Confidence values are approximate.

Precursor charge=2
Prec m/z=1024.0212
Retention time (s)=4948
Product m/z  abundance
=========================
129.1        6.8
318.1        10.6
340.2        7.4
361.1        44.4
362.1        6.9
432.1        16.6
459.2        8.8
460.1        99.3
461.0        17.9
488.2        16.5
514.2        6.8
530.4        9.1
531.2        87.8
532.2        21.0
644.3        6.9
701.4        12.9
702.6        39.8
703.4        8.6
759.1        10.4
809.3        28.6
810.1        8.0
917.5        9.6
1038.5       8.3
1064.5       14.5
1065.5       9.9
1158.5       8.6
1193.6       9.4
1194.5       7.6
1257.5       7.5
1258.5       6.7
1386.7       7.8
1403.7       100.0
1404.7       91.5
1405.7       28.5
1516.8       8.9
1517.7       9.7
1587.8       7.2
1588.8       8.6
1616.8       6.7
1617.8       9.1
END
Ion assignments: 129.1 (y1-H2O), 361.1 (b3), 362.1 (b3 iso1), 432.1 (a4), 459.2 (y9++), 460.1 (b4), 461.0 (b4 iso1), 488.2 (y4), 514.2 (b5-NH3), 531.2 (b5), 532.2 (b5 iso1), 644.3 (b6), 701.4 (y7), 702.6 (y13++), 759.1 (y14++), 917.5 (y9), 1064.5 (y10), 1065.5 (y10 iso1), 1193.6 (y11), 1194.5 (y11 iso1), 1386.7 (y13-NH3), 1403.7 (y13), 1404.7 (y13 iso1), 1516.8 (y14), 1517.7 (y14 iso1), 1587.8 (y15), 1588.8 (y15 iso1)
Rank 1: [Carbamyl]-SDDVALPLEFTDAAANKVK, probability 85%; else none of these, probability 15%
Mods: carbamylation on the N-terminus
Molecular formula: C89H143N23O32
Monoisotopic mass: 2046.0269 Da
Backbone bonds with an ion: 9 of 18
Neutral mass: 2046.028 Da

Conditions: Digest: trypsin. Instrument and fragmentation method: Orbitrap Fusion, HCD. MS2 resolution: low (0.5 m/z tolerance).